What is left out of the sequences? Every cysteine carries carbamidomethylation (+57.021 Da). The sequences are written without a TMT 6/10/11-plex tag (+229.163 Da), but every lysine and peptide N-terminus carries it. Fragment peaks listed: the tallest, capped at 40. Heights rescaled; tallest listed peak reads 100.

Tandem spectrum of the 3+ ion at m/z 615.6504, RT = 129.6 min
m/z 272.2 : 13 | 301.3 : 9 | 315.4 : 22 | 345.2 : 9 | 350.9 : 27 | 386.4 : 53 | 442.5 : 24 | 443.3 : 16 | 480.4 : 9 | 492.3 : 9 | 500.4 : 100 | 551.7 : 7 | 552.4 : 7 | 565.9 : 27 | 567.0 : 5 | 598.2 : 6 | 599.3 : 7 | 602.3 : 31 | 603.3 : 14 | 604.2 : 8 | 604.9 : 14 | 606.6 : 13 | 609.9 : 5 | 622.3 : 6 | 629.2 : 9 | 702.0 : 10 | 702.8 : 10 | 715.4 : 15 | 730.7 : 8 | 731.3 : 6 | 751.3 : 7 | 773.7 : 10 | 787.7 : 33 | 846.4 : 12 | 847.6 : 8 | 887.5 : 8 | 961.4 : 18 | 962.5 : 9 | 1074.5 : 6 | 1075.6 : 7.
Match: DFHAALDMICGLPR [0.99]
Mods: only the fixed ones
Theoretical neutral mass: 1843.9276 Da
Precursor mass error: +1.0 ppm
Share of listed intensity explained: 71%
Protein's organism: Paratrimastix pyriformis
Residues whose order the peaks leave open: G11-L12, P13-R14
What each peak is:
mz,ion
500.4,b7^2+
386.4,b5^2+
787.7,b12^2+
602.3,y5
565.9,b8^2+
350.9,b4^2+
315.4,b3^2+
961.4,y8
715.4,y6
603.3,y5 M+1
272.2,y2
846.4,y7
702.8,b10^2+
492.3,b2
962.5,y8 M+1
345.2,b1
629.2,b3
847.6,y7 M+1
622.3,b9^2+
1074.5,y9
609.9,precursor-H2O^3+

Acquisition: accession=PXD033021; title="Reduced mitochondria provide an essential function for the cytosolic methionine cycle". This one is from Paratrimastix pyriformis. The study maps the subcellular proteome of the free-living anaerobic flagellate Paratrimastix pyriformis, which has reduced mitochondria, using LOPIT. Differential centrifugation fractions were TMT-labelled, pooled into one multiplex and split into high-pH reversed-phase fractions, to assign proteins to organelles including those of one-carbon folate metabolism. Experimental condition: material: cells; tmt channels: differential centrifugation subcellular fractions (LOPIT). The proteins had been digested by trypsin. Run on Orbitrap Fusion, fragmented with CID. Fragments were measured at unit resolution, so match them within 0.5 m/z.